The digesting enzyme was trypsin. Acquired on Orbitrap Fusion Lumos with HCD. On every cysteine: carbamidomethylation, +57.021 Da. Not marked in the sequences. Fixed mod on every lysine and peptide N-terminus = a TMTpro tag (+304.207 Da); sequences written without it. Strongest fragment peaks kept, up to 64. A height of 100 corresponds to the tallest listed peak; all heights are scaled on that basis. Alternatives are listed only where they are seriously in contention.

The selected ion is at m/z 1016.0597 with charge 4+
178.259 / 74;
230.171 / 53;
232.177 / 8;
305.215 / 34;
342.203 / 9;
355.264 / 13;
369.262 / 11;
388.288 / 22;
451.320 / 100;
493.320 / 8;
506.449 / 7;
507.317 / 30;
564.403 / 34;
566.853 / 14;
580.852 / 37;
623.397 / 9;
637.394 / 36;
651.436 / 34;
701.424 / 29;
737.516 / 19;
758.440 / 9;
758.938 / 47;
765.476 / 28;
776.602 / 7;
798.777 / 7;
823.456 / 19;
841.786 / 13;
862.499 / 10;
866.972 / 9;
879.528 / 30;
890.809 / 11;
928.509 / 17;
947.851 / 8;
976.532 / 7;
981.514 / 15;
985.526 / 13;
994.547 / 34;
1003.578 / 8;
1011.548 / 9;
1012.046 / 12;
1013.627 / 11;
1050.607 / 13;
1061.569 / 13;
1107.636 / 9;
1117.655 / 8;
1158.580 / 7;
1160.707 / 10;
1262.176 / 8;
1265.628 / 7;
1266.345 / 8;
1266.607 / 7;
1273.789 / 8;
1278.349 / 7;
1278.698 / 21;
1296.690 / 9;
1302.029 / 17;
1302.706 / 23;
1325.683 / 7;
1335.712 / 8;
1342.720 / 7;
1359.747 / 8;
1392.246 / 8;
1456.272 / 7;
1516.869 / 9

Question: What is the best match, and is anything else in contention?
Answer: KFEFIQDESGGDKEFLGNLDNNSLK (99%)

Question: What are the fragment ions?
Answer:
451.320 → y1
564.403 → y2
651.436 → y3
765.476 → y4
879.528 → y5
994.547 → y6
1107.636 → y7
1278.698 → y9
1050.607 → y13 2+
737.516 → b1
369.262 → b1 2+
1013.627 → b3
507.317 → b3 2+
1160.707 → b4
580.852 → b4 2+
1273.789 → b5
637.394 → b5 2+
701.424 → b6 2+
1516.869 → b7
758.938 → b7 2+
823.456 → b8 2+
866.972 → b9 2+
981.514 → b12 2+
798.777 → b13 3+
1262.176 → b14 2+
841.786 → b14 3+
1335.712 → b15 2+
890.809 → b15 3+
1392.246 → b16 2+
928.509 → b16 3+
985.526 → b18 3+
1061.569 → b20 3+
862.499 → y5-NH3
976.532 → y6-H2O
1011.548 → precursor-H2O 4+
305.215 → whole tag